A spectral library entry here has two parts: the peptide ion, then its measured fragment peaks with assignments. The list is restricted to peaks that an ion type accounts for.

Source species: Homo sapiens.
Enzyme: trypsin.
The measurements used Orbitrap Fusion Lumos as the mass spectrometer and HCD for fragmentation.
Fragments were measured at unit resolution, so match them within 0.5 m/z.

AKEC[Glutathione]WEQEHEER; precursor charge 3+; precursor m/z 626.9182
    [175.09, 289] y1
    [200.09, 304] b2
    [285.80, 449] y4++
    [304.19, 349] y2
    [329.18, 207] b3
    [433.21, 418] y3
    [570.21, 656] y4
    [571.18, 214] y4 iso1
    [571.97, 297] y8++
    [621.23, 837] prec-H2O+++
    [699.28, 339] y5
    [700.39, 170] y5 iso1
    [766.81, 602] y9-H2O++
    [776.00, 999] y9++
    [827.40, 306] y6
    [828.36, 139] y6 iso1
    [840.17, 285] y10++
    [956.33, 247] y7
    [957.52, 154] y7 iso1
    [1142.43, 160] y8
Estimated confidence: 90%